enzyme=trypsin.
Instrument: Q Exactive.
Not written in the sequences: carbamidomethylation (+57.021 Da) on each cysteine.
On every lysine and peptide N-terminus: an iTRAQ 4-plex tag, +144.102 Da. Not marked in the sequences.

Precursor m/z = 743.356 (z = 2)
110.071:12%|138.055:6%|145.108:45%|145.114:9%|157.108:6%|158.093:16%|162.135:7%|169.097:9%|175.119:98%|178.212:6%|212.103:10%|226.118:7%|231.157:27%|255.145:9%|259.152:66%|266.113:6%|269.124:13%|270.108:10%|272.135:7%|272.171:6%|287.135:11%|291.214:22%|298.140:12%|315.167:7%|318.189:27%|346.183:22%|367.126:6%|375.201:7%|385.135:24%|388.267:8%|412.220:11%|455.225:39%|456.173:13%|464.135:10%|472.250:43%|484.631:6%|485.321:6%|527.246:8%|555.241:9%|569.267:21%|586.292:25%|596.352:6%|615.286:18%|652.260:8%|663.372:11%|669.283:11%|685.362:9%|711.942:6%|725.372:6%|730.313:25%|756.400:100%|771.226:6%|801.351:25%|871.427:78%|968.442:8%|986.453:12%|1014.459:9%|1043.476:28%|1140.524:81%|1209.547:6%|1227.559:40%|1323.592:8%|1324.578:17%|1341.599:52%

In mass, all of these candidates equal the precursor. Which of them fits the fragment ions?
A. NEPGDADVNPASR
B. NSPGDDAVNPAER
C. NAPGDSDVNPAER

B
Matches among the b and y ions: 3 for A, 17 for B and 9 for C.

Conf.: very strong, 99%
Explained peaks:
145.108	tag ion
157.108	y1-H2O
158.093	y1-NH3
169.097	internal PA
175.119	y1
212.103	internal NP
231.157	a1
259.152	b1
270.108	internal PGD
287.135	y2-NH3
298.140	internal PAE
318.189	a2
346.183	b2
375.201	y3
385.135	internal PGDD
455.225	y4-NH3
456.173	internal PGDDA
472.250	y4
555.241	internal PGDDAV
569.267	y5-NH3
586.292	y5
615.286	b5
685.362	y6
730.313	b6
756.400	y7
801.351	b7
871.427	y8
968.442	y9-H2O
986.453	y9
1014.459	b9
1043.476	y10
1140.524	y11
1209.547	y12-H2O
1227.559	y12